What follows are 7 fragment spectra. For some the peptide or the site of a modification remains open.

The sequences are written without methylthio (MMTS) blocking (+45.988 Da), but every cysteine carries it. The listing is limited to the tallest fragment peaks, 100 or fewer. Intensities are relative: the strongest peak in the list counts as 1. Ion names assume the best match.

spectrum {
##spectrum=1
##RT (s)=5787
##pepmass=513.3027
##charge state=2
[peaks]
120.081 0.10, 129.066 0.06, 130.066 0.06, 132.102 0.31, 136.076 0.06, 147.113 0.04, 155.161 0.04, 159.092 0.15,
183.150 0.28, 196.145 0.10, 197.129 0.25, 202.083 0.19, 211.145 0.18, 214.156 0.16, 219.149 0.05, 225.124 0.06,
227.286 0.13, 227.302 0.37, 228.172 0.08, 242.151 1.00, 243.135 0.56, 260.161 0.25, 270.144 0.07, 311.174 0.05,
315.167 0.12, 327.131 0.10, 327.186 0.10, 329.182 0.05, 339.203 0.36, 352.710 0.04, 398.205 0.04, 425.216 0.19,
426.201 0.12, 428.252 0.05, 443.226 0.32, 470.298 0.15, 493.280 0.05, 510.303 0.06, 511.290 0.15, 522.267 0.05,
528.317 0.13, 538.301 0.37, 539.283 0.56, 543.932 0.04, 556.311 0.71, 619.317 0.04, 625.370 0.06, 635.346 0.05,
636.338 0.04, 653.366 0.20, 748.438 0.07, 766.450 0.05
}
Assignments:
m/z 132.102: y1
m/z 183.150: int. IP-CO
m/z 202.083: int. SN
m/z 211.145: int. IP
m/z 214.156: a2
m/z 225.124: b2-NH3
m/z 242.151: b2
m/z 243.135: y2-NH3
m/z 260.161: y2
m/z 311.174: b3-H2O
m/z 315.167: int. ISN
m/z 329.182: b3
m/z 339.203: int. PIQ
m/z 425.216: b4-H2O
m/z 426.201: b4-NH3
m/z 428.252: int. ISNI
m/z 443.226: b4
m/z 470.298: y4
m/z 528.317: a5
m/z 538.301: b5-H2O
m/z 539.283: b5-NH3
m/z 556.311: b5
m/z 625.370: a6
m/z 635.346: b6-H2O
m/z 636.338: b6-NH3
m/z 653.366: b6
m/z 748.438: b7-H2O
m/z 766.450: b7
Proposed sequence: QISNIPIQL, probability 99%
Modifications: none; Formula: C46H80N12O14; Backbone bonds with an ion: 7 of 8; Termini: one end was not made by the enzyme

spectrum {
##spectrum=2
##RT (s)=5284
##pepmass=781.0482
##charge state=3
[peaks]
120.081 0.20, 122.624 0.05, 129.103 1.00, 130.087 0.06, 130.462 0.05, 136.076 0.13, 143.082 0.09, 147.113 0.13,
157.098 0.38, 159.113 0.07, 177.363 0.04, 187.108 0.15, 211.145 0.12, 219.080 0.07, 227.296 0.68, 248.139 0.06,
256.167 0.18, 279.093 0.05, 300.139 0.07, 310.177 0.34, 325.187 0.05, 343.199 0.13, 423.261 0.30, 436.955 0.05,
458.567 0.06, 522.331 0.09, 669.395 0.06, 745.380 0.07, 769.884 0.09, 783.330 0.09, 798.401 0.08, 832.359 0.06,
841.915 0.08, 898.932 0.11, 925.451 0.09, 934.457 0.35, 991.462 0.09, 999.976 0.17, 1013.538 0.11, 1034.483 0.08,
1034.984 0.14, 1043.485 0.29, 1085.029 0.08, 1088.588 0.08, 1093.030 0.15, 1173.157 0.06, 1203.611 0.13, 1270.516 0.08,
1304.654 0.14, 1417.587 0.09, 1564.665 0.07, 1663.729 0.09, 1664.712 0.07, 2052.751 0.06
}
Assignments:
m/z 120.081: immonium F
m/z 129.103: a2
m/z 130.087: y1-NH3
m/z 136.076: immonium Y
m/z 147.113: y1
m/z 157.098: b2
m/z 159.113: int. VS-CO
m/z 187.108: int. VS
m/z 219.080: int. SM
m/z 256.167: b3
m/z 310.177: y2
m/z 325.187: b4-H2O
m/z 343.199: b4
m/z 423.261: y3
m/z 522.331: y4
m/z 669.395: y5
m/z 769.884: y13²⁺
m/z 798.401: y14²⁺
m/z 841.915: y15²⁺
m/z 898.932: y16²⁺
m/z 925.451: y17-H2O²⁺
m/z 934.457: y17²⁺
m/z 991.462: y18-NH3²⁺
m/z 999.976: y18²⁺
m/z 1013.538: y8-H2O
m/z 1034.483: y19-H2O²⁺
m/z 1034.984: y19-NH3²⁺
m/z 1043.485: y19²⁺
m/z 1088.588: y9
m/z 1093.030: y20²⁺
m/z 1203.611: y10
m/z 1304.654: y11
Proposed sequence: GVVSMANSGPHTN(+0.98)GSQFFVLYK, probability 98%
Modifications: deamidation on N13; Formula: C105H157N27O32S; Backbone bonds with an ion: 16 of 21

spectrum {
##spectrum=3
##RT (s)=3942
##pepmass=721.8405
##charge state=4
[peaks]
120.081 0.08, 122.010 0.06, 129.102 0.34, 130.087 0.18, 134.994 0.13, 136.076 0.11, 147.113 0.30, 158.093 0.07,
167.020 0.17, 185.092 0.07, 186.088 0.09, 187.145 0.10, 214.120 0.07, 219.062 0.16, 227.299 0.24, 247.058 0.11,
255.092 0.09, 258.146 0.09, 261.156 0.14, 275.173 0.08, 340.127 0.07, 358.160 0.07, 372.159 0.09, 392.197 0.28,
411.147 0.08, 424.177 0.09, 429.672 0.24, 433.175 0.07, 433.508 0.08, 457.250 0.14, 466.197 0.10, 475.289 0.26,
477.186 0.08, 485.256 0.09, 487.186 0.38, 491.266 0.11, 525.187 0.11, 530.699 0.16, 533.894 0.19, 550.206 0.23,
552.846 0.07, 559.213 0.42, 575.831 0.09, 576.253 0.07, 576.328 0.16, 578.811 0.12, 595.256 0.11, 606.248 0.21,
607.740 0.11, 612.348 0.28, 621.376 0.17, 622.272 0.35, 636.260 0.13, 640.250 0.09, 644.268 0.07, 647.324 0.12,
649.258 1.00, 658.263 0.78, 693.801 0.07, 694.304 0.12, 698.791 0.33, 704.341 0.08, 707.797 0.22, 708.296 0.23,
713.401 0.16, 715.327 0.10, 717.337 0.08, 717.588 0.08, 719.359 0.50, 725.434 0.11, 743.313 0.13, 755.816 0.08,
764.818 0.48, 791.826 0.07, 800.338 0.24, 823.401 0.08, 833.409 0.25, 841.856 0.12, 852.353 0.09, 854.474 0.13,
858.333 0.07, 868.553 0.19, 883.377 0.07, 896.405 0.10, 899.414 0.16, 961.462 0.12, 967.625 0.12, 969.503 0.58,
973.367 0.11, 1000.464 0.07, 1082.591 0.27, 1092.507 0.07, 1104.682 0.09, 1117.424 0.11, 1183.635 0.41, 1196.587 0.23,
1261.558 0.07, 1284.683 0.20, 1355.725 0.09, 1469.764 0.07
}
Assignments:
m/z 129.102: y1-H2O
m/z 130.087: y1-NH3
m/z 147.113: y1
m/z 158.093: int. NA-CO
m/z 186.088: int. NA
m/z 214.120: int. VN
m/z 258.146: y2-NH3
m/z 275.173: y2
m/z 358.160: int. IDE
m/z 372.159: b7²⁺
m/z 429.672: b8²⁺
m/z 457.250: b5
m/z 475.289: y4
m/z 485.256: y8²⁺
m/z 487.186: b9²⁺
m/z 530.699: b10²⁺
m/z 533.894: b16³⁺
m/z 550.206: b11-H2O²⁺
m/z 559.213: b11²⁺
m/z 606.248: b6
m/z 607.740: b12²⁺
m/z 612.348: y5
m/z 649.258: b13-H2O²⁺
m/z 658.263: b13²⁺
m/z 698.791: b14-H2O²⁺
m/z 707.797: b14²⁺
m/z 708.296: b14²⁺ M+1
m/z 717.337: p-NH3⁴⁺
m/z 717.588: p-NH3⁴⁺ M+1
m/z 725.434: y6
m/z 743.313: b7
m/z 755.816: b15-H2O²⁺
m/z 764.818: b15²⁺
m/z 791.826: b16-NH3²⁺
m/z 800.338: b16²⁺
m/z 841.856: b17-H2O²⁺
m/z 854.474: y7
m/z 858.333: b8
m/z 969.503: y8
m/z 973.367: b9
m/z 1082.591: y9
m/z 1117.424: b11
m/z 1183.635: y10
m/z 1284.683: y11
m/z 1355.725: y12
m/z 1469.764: y13
Proposed sequence: RGSGVCHDDSGPTVNATTIDELHSLQK via the M+1 peak, probability 99%
Modifications: only the fixed ones; Formula: C117H191N37O44S2; Backbone bonds with an ion: 21 of 26

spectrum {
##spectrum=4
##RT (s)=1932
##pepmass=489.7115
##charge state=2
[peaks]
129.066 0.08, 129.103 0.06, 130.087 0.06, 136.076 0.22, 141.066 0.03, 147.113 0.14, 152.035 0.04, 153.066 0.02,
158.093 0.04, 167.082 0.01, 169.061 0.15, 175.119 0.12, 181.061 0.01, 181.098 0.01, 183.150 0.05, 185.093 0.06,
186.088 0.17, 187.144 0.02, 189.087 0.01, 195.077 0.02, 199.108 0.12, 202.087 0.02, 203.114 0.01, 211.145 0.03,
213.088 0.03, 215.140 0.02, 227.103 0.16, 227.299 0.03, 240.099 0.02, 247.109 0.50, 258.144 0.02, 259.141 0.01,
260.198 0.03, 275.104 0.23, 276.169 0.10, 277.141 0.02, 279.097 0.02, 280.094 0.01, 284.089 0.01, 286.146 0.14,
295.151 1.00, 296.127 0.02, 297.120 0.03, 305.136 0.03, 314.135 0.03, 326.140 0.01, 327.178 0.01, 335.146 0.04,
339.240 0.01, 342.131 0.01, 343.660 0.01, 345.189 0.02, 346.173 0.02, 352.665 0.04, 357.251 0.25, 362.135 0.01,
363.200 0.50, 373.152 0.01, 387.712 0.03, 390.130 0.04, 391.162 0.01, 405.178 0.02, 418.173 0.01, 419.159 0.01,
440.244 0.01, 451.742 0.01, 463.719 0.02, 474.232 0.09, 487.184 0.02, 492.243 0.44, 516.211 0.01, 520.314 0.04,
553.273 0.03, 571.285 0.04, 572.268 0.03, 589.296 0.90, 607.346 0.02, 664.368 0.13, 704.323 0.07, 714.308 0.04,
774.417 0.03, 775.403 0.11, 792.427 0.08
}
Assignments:
m/z 136.076: immonium Y
m/z 158.093: y1-NH3
m/z 175.119: y1
m/z 185.093: int. DP-CO
m/z 189.087: int. ST
m/z 199.108: int. PE-CO
m/z 213.088: int. DP
m/z 227.103: int. PE
m/z 247.109: a2
m/z 259.141: y2-NH3
m/z 275.104: b2
m/z 276.169: y2
m/z 279.097: int. YD
m/z 286.146: y5-H2O²⁺
m/z 295.151: y5²⁺
m/z 296.127: int. PES-H2O
m/z 314.135: int. PES
m/z 342.131: int. DPE
m/z 343.660: y6-H2O²⁺
m/z 345.189: y3-H2O
m/z 346.173: y3-NH3
m/z 352.665: y6²⁺
m/z 362.135: a3
m/z 363.200: y3
m/z 390.130: b3
m/z 474.232: y4-H2O
m/z 487.184: b4
m/z 492.243: y4
m/z 571.285: y5-H2O
m/z 572.268: y5-NH3
m/z 589.296: y5
m/z 704.323: y6
Proposed sequence: (-18.01)-EYDPESTR, probability 75%; something else, probability 25%

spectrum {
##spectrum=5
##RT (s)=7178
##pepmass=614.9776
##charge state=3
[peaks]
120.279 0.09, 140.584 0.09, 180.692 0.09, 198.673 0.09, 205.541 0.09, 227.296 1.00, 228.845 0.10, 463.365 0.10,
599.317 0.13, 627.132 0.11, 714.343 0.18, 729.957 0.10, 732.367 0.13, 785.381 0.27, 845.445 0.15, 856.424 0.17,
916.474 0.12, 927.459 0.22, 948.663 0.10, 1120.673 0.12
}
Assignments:
m/z 599.317: b6-H2O
m/z 714.343: y6
m/z 732.367: b7
m/z 785.381: y7
m/z 845.445: b8
m/z 856.424: y8
m/z 916.474: b9
m/z 927.459: y9
Proposed sequence: FPTLASDIAAAAN(-17.03)EALER, probability 35%; something else, probability 65%

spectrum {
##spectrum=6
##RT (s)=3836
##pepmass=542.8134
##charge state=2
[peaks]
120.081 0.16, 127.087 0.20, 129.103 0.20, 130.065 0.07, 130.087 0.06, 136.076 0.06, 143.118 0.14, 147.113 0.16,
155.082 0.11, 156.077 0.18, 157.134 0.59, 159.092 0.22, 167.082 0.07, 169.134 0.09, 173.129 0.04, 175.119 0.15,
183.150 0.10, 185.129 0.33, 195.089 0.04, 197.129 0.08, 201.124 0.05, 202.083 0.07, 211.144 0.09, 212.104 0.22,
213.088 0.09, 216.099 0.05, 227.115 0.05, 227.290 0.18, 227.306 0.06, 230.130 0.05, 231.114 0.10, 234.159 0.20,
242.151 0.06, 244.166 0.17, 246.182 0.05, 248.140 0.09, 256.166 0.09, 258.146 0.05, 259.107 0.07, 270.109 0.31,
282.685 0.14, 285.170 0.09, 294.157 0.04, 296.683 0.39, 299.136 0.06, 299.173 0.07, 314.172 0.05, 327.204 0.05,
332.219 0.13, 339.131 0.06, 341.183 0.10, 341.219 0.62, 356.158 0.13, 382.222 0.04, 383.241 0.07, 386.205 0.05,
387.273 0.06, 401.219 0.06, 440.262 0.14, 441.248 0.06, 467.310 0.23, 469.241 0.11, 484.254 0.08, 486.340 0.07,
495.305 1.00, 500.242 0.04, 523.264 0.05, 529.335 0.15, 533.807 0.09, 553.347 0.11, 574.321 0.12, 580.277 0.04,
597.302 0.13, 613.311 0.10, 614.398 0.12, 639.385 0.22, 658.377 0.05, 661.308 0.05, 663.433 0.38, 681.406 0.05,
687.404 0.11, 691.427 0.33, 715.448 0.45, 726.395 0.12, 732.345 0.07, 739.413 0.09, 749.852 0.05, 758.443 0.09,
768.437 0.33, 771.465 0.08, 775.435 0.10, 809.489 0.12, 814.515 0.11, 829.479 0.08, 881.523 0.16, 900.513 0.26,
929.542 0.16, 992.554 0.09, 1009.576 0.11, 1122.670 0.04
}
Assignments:
m/z 127.087: a2
m/z 155.082: b2
m/z 175.119: y1
m/z 270.109: b3
m/z 387.273: y3
m/z 486.340: y4
m/z 580.277: b6-H2O
m/z 614.398: y5
m/z 715.448: y6
m/z 814.515: y7
m/z 929.542: y8
m/z 1009.576: y9-NH3
Proposed sequence: GPDVTQVLVR via the M+1 peak, probability 90%
Modifications: none; Formula: C47H82N14O15; Backbone bonds with an ion: 7 of 9

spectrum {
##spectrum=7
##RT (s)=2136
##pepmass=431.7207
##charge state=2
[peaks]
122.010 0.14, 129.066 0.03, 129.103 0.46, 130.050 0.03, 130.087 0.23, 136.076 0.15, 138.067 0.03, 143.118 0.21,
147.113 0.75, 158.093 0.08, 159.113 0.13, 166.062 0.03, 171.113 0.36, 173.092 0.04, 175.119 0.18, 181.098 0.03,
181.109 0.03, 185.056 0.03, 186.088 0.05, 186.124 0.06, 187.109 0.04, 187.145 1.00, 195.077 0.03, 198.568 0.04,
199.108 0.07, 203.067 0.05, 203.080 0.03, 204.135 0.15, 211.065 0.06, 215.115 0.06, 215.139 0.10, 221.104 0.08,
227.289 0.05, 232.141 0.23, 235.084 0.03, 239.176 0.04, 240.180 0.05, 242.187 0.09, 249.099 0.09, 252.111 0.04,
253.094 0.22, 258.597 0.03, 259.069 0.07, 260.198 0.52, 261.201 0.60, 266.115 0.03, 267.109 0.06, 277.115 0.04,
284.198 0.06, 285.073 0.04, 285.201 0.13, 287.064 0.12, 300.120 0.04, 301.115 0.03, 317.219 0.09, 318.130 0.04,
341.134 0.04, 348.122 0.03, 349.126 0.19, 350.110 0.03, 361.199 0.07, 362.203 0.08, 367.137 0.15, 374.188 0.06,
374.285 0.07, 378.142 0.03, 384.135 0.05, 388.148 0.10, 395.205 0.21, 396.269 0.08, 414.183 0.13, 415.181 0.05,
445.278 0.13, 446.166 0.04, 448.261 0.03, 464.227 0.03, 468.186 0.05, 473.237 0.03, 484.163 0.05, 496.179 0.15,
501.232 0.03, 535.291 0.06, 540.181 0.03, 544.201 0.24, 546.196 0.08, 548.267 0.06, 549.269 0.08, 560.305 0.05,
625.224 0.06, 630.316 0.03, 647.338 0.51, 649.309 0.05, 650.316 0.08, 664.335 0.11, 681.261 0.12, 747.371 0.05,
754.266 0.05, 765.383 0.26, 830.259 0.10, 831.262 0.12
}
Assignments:
m/z 129.103: y1-H2O
m/z 130.087: y1-NH3
m/z 147.113: y1
m/z 171.113: a2
m/z 181.098: b2-H2O
m/z 186.124: y2-H2O
m/z 187.109: y2-NH3
m/z 199.108: b2
m/z 204.135: y2
m/z 300.120: int. TES-H2O
m/z 317.219: y3
m/z 318.130: int. TES
m/z 348.122: int. ESM
m/z 374.188: y7-H2O²⁺
m/z 415.181: b4
m/z 448.261: y4
m/z 535.291: y5
m/z 664.335: y6
m/z 747.371: y7-H2O
m/z 765.383: y7
Proposed sequence: PTESMLGK, probability 99%
Modifications: none; Formula: C36H63N9O13S; Backbone bonds with an ion: 7 of 7

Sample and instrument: The sample material stems from Arabidopsis thaliana. Seedlings in ½ MS or nitrogen-free ½ MS overnight, 50 µM biotin 1 h; streptavidin pull-down, on-bead trypsin digestion; nanoLC C18 120 min gradient, Orbitrap Exploris 480 DDA with FAIMS (CV −45/−60/−75 V). The sample: strain: Col-0; material: seedlings, 7-day-old; extract: streptavidin pull-down of biotinylated proteins, on-bead trypsin digest. Cleavage enzyme: trypsin. Instrument: Orbitrap Exploris 480 (fragmentation by HCD).